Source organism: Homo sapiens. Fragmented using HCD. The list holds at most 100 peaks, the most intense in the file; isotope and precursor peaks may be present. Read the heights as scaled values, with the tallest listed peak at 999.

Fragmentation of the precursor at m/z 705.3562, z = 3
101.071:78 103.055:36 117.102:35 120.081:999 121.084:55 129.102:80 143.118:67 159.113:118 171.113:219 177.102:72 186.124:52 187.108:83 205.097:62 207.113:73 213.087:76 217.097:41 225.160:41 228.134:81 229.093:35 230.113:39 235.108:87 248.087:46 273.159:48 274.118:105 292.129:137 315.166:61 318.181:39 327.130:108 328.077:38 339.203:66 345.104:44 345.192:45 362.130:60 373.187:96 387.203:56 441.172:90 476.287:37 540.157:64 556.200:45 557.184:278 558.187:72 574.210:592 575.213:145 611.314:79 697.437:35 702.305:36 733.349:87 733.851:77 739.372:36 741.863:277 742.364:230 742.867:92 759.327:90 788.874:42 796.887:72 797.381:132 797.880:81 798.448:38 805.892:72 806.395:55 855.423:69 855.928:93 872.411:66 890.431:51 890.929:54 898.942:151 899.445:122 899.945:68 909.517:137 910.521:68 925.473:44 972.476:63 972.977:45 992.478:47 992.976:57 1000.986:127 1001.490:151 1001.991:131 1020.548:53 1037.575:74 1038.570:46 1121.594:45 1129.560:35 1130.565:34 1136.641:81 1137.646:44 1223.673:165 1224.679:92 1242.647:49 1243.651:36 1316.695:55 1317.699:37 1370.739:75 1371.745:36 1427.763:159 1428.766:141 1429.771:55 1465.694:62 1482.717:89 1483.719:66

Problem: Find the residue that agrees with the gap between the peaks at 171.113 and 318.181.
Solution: Delta = 147.068; match: phenylalanine (F) (residue mass 147.068).

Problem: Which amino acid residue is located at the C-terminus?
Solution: Residue: aspartate (D).

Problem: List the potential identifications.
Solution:
1. IGFSVQPDRLELGKPDNND: firm

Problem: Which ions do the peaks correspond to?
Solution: 120.08 [imm. F], 574.21 [y5], 557.18 [y5-NH3], 741.86 [y13²⁺], 742.36 [y13²⁺ M+1], 171.11 [b2], 1001.49 [y18²⁺ M+1], 898.94 [y16²⁺], 575.21 [y5 M+1], 292.13 [int. GFS], 797.38 [y14-NH3²⁺], 1001.99 [y18²⁺ M+2], 1000.99 [y18²⁺], 899.45 [y16²⁺ M+1], 159.11 [int. SV-CO], 327.13 [int. PDN], 274.12 [int. GFS-H2O], 855.93 [y15²⁺ M+1], 742.87 [y13²⁺ M+2], 759.33 [y7], 441.17 [int. PDNN], 1482.72 [y13], 235.11 [int. FS], 733.35 [y13-NH3²⁺], 187.11 [int. SV], 797.88 [y14-NH3²⁺ M+1], 228.13 [int. VQ], 611.31 [int. PDRLE], 101.07 [imm. Q], 733.85 [y13-NH3²⁺ M+1], 213.09 [int. PD], 207.11 [int. FS-CO], 805.89 [y14²⁺], 558.19 [y5-NH3 M+1], 177.10 [int. GF-CO], 796.89 [y14-H2O²⁺], 855.42 [y15²⁺], 899.95 [y16²⁺ M+2], 143.12 [a2], 1483.72 [y13 M+1], 872.41 [y8], 972.48 [y17²⁺], 1465.69 [y13-NH3], 205.10 [int. GF], 315.17 [int. SVQ], 362.13 [y3], 992.98 [y18-NH3²⁺ M+1], 387.20 [b4-H2O], 806.40 [y14²⁺ M+1], 121.08 [imm. F M+1], 890.93 [y16-NH3²⁺ M+1], 186.12 [int. GK], 890.43 [y16-NH3²⁺], 1242.65 [b11], 992.48 [y18-NH3²⁺], 248.09 [y2], 556.20 [y5-H2O], 972.98 [y17²⁺ M+1], 345.10 [y3-NH3], 925.47 [b17-NH3²⁺], 217.10 [int. FS-H2O], 318.18 [b3], 702.31 [y6], 1243.65 [b11 M+1], 229.09 [int. NN]

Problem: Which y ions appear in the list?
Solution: y2, y3, y5, y6, y7, y8, y13, y14, y15, y16, y17 and y18.

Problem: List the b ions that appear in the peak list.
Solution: b2, b3 and b11.

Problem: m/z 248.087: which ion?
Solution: The signal at m/z 248.087 is annotated y2: the last 2 residues (ND), charge 1+.

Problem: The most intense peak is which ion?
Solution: Identity of m/z 120.081: imm. F - the immonium ion of phenylalanine.